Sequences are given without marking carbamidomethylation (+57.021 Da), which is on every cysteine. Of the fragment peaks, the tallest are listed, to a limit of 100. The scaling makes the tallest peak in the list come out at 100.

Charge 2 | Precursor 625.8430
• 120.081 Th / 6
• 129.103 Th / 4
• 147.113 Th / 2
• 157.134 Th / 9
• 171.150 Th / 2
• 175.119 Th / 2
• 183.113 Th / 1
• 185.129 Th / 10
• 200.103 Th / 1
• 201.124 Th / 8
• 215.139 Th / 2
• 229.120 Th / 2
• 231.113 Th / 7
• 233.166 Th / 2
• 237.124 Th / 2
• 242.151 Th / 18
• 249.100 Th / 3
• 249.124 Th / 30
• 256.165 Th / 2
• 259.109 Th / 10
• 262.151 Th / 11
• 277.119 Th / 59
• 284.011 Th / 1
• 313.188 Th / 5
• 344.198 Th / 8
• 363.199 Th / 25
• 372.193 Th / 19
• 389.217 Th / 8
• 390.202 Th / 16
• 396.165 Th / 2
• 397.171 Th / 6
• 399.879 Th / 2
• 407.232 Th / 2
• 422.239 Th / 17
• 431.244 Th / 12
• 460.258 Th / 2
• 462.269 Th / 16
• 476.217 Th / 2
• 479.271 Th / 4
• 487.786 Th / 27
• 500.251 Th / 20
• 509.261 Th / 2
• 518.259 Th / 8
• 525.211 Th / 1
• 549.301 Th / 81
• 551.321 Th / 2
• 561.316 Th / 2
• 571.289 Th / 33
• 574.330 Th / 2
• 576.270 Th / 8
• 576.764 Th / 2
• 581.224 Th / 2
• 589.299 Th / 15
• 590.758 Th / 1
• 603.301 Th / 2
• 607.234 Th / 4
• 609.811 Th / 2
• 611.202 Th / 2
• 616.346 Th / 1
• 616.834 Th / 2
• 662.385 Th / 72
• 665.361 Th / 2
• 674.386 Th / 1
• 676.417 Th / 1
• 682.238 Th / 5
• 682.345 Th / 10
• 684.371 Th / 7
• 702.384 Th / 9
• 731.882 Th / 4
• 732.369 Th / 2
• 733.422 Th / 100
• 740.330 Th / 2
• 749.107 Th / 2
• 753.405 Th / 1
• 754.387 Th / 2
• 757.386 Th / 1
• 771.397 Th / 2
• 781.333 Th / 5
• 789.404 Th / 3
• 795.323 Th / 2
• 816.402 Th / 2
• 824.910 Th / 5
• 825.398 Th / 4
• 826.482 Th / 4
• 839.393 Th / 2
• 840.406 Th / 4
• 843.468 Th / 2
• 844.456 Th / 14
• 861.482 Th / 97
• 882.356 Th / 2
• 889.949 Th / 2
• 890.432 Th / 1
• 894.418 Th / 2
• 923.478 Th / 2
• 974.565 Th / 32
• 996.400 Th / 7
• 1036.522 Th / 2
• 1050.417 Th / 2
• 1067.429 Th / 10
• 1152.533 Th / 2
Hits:
* EFIQALSVTSR (prob. 99%)
Mods: none | Precursor error: +3.8 ppm | Explained intensity: 82% | Backbone bonds with an ion: 10 of 10
Peaks accounted for:
* 175.119 = y1
* 262.151 = y2
* 363.199 = y3
* 462.269 = y4
* 549.301 = y5
* 662.385 = y6
* 733.422 = y7
* 861.482 = y8
* 431.244 = y8²⁺
* 974.565 = y9
* 487.786 = y9²⁺
* 561.316 = y10²⁺
* 277.119 = b2
* 390.202 = b3
* 518.259 = b4
* 589.299 = b5
* 702.384 = b6
* 843.468 = y8-H2O
* 844.456 = y8-NH3
* 422.239 = y8-H2O²⁺
* 479.271 = y9-NH3²⁺
* 259.109 = b2-H2O
* 372.193 = b3-H2O
* 500.251 = b4-H2O
* 571.289 = b5-H2O
* 684.371 = b6-H2O
* 249.124 = a2
* 674.386 = a6
* 616.834 = prec-H2O²⁺
* 157.134 = internal-AL-CO
* 183.113 = internal-LS-H2O
* 185.129 = internal-AL
* 200.103 = internal-QA
* 201.124 = internal-LS
* 242.151 = internal-IQ
* 313.188 = internal-IQA
* 389.217 = internal-FIQ
* 460.258 = internal-FIQA
* 120.081 = Imm-F

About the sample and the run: This one is from Homo sapiens. The technique used to fragment the peptides was HCD.